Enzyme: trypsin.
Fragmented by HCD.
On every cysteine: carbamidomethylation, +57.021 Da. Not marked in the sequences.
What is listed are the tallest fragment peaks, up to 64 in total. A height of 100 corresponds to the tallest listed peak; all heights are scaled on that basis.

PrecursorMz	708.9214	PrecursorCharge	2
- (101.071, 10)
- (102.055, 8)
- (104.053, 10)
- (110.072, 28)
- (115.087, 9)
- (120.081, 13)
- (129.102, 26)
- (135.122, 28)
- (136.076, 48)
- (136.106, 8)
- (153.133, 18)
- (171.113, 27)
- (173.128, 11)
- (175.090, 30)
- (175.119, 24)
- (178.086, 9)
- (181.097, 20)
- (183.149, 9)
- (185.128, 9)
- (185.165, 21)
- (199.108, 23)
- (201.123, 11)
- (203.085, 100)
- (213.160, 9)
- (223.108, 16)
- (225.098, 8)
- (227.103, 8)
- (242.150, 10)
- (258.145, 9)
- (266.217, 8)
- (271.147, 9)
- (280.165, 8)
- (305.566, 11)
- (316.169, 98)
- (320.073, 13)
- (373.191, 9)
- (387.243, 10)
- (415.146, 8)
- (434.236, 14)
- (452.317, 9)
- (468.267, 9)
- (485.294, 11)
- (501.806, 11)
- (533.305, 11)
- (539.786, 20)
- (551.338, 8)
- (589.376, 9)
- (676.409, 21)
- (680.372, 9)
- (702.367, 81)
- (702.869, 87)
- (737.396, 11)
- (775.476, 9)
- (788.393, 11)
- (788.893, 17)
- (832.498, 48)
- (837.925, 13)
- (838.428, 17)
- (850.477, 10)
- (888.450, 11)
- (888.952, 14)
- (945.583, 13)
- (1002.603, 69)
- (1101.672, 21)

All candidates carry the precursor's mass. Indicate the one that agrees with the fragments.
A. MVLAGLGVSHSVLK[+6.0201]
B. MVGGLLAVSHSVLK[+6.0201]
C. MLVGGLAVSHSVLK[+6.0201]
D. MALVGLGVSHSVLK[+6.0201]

Selected: D, MALVGLGVSHSVLK[+6.0201]. Per candidate, the matched b and y ions number 10 for A, 6 for B, 6 for C and 14 for D.

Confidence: 0.99
What each peak is:
| m/z | ion |
|---|---|
| 153.13 | y1 |
| 266.22 | y2 |
| 452.32 | y4 |
| 589.38 | y5 |
| 676.41 | y6 |
| 775.48 | y7 |
| 832.50 | y8 |
| 945.58 | y9 |
| 1002.60 | y10 |
| 501.81 | y10²⁺ |
| 1101.67 | y11 |
| 551.34 | y11²⁺ |
| 203.09 | b2 |
| 316.17 | b3 |
| 135.12 | y1-H2O |
| 136.11 | y1-NH3 |
| 175.09 | a2 |
| 104.05 | imm M |
| 110.07 | imm H |